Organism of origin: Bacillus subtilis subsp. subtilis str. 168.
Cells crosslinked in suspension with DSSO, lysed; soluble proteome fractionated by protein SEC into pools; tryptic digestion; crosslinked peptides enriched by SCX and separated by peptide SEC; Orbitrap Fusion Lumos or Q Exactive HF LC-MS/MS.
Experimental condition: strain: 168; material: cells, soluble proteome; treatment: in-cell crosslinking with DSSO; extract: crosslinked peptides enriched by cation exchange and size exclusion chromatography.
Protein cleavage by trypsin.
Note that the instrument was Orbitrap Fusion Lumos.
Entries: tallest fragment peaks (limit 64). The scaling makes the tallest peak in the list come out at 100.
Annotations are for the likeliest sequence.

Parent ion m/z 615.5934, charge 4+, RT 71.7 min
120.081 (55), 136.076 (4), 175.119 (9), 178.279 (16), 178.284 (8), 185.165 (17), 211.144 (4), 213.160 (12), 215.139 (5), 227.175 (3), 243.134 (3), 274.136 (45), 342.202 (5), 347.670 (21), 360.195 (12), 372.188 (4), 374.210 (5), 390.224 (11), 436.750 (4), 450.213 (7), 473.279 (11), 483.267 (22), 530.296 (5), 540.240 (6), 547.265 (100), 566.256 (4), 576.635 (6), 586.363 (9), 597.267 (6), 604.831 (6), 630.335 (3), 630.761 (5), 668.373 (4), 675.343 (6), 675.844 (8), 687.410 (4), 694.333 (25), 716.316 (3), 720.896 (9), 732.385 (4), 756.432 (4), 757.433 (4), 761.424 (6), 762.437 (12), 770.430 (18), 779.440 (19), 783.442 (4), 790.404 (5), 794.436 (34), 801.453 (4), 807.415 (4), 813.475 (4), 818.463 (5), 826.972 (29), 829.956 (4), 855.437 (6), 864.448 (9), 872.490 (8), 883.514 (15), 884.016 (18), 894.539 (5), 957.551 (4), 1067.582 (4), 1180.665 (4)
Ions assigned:
175.119,y1 +R
450.213,y3 +QM[Oxidation]
547.265,y4 +P
274.136,y4^2+
694.333,y5 +F
347.670,y5^2+
807.415,y6 +L
794.436,y13^2+
829.956,y14^2+ +A
213.160,b2 +LV
360.195,b3 +M[Oxidation]
473.279,b4 +L
586.363,b5 +L
687.410,b6 +T
801.453,b7 +N
872.490,b8 +A
720.896,b13^2+
770.430,b14^2+ +V
826.972,b15^2+ +L
883.514,b16^2+ +L
483.267,y4-CH4SO
630.335,y5-CH4SO
762.437,y13-CH4SO^2+
783.442,b7-H2O
761.424,b14-H2O^2+
818.463,b15-NH3^2+
185.165,a2
215.139,int. LT
227.175,int. LL
374.210,int. M[Oxidation]LL
668.373,int. PSIRDV
120.081,imm. F
884.016,b16^2+ M+1
Candidate: LVM[Oxidation]LLTNAPSIRDVLLFPQM[Oxidation]R [very strong]
Formula: C110H187N29O30S2 | Calculated mass: 2458.3440 Da | Mass error: +0.2 ppm | Share of listed intensity explained: 74% | Protein match: Lysine--tRNA ligase (lysS, P37477) | Residues: 477-497 | Organism: Bacillus subtilis | Observed mass: 2458.344 Da | Order not shown by the fragments: L1-V2, P9-D13, Q19-M20